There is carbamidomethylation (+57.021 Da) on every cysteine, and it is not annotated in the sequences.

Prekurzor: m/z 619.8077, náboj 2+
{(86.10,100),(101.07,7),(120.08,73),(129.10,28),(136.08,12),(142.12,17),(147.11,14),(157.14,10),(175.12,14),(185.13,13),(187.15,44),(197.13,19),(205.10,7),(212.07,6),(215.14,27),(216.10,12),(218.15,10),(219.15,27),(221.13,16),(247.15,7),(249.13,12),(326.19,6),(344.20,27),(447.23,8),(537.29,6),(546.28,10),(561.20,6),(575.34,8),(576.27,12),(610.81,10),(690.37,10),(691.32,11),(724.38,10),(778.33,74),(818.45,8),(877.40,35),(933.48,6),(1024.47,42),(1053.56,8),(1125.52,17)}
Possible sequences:
  ITFVSDENDAK, probability 0.99
Chemical formula: C53H83N13O21 | Cleavage: one end was not made by the enzyme
Assignments:
86.10: immonium L/I
120.08: immonium F
129.10: y1-H2O
147.11: y1
187.15: a2
197.13: b2-H2O
215.14: b2
218.15: y2
221.13: int TF-CO
249.13: int TF
344.20: b3-H2O
447.23: y4
576.27: y5
778.33: y7
877.40: y8
1024.47: y9
1125.52: y10

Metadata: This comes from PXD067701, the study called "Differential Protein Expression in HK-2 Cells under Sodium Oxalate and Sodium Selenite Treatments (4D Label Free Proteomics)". Sample source (organism): Homo sapiens. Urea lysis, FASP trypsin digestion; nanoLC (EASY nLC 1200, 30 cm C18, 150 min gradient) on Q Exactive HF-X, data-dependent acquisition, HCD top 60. Conditions of this sample: strain: HK-2; material: cells. The protease here was trypsin. These are HCD spectra.